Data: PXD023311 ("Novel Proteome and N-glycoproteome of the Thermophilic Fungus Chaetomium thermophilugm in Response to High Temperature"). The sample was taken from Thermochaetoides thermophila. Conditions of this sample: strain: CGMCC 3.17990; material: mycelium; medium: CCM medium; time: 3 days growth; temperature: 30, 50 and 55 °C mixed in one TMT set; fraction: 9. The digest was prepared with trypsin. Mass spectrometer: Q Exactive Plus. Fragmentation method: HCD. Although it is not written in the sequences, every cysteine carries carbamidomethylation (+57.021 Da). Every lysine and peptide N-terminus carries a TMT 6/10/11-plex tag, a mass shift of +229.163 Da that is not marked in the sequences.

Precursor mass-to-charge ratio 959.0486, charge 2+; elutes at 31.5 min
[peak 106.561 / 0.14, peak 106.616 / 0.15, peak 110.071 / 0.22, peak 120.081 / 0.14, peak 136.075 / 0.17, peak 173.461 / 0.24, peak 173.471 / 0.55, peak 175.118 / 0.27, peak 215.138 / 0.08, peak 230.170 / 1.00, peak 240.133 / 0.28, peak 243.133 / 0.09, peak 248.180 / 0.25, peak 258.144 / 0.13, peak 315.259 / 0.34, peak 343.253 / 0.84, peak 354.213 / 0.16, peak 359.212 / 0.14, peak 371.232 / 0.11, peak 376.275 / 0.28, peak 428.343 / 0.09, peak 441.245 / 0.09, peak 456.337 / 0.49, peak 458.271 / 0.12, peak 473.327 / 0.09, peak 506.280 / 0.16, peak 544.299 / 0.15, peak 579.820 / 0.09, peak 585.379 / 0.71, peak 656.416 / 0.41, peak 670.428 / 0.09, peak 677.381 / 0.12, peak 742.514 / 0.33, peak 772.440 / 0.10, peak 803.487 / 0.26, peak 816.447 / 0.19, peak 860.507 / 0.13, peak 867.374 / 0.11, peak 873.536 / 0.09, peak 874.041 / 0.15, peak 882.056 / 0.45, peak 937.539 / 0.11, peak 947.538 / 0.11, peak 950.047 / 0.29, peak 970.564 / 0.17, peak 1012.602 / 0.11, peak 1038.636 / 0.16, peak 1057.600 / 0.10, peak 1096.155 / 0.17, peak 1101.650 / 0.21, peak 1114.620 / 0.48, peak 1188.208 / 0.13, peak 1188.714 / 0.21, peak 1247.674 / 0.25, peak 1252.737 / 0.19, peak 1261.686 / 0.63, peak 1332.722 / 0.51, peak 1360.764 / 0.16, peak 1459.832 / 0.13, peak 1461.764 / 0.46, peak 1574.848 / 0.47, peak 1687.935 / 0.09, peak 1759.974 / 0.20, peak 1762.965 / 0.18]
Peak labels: y1 +R (175.118) | y4 +SPV (458.271) | y6 +IV (670.428) | y10 (970.564) | y11 +S (1057.600) | y12 +G (1114.620) | y13 +F (1261.686) | y14 +A (1332.722) | y15 +E (1461.764) | y16 +I (1574.848) | b1 +L (343.253) | b2 +I (456.337) | b3 +E (585.379) | b4 +A (656.416) | b5 +F (803.487) | b6 +G (860.507) | b7 +S (947.538) | b11 (1247.674) | b12 +I (1360.764) | b13 +V (1459.832) | y3-NH3 (354.213) | y4-NH3 (441.245) | a1 (315.259) | a2 (428.343) | p-H2O²⁺ (950.047) | int IE-CO (215.138) | int IE (243.133) | imm F (120.081) | intact tag (230.170)
First choice: LIEAFGSGTAAIVSPVR
Match confidence: 99%
Lower-ranked matches: none close
PTMs: only the fixed ones
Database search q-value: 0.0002
Protein match: Branched-chain-amino-acid aminotransferase (CTHT_0042870, G0SAN1)
Location: 352-368
Taxon: Chaetomium thermophilum